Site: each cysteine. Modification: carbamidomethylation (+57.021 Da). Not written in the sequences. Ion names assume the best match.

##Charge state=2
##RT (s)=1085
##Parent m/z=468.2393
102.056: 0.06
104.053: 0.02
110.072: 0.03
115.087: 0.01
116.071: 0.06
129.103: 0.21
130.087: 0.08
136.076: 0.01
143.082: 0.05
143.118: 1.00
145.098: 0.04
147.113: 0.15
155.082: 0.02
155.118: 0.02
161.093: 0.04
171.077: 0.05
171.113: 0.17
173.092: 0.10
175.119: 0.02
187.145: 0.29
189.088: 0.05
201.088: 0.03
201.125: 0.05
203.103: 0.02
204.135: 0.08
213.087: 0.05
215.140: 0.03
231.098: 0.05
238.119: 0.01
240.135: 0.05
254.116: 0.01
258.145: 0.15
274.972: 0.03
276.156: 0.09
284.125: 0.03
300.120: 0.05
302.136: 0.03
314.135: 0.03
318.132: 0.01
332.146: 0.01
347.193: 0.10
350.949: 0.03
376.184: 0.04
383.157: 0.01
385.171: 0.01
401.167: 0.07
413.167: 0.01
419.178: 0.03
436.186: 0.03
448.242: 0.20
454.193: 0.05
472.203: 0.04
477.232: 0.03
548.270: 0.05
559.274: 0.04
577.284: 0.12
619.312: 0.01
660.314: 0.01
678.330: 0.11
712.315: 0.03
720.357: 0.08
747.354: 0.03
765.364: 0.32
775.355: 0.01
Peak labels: {"y1": 147.11, "y2": 276.16, "y3": 347.19, "y4": 448.24, "y5": 577.28, "y6": 678.33, "y7": 765.36, "b2": 171.11, "b3": 258.15, "y1-H2O": 129.10, "y1-NH3": 130.09, "y5-H2O": 559.27, "y7-H2O": 747.35, "b3-H2O": 240.14, "a2": 143.12, "internal TA-CO": 145.10, "internal TA-H2O": 155.08, "internal ST-CO": 161.09, "internal ST-H2O": 171.08, "internal TA": 173.09, "internal ST": 189.09, "internal AE": 201.09, "internal LS": 201.13, "internal TE-CO": 203.10, "internal TE-H2O": 213.09, "internal TE": 231.10, "internal ETA-H2O": 284.13, "internal STE-H2O": 300.12, "internal ETA": 302.14, "internal TET-H2O": 314.14, "internal STE": 318.13, "internal TET": 332.15, "internal STET": 419.18, "immonium E": 102.06}
Call: GLSTETAEK
Conf.: secure
Other possibilities: n/a
PTMs: none; Molecular formula: C38H66N10O17; Monoisotopic mass: 934.4607 Da; Error: +3.5 ppm; Matched intensity: 75%; Cleavages seen: 7 of 8; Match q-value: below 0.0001; Order not fixed by the main ion series: G1-L2

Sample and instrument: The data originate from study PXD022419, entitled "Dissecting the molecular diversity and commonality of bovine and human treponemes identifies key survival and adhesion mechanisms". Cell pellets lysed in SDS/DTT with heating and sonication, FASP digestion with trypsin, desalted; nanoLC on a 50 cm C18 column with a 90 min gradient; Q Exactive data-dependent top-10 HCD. Conditions of this sample: material: cell pellet. The digest was prepared with trypsin. Tandem mass spectra were obtained on Q Exactive.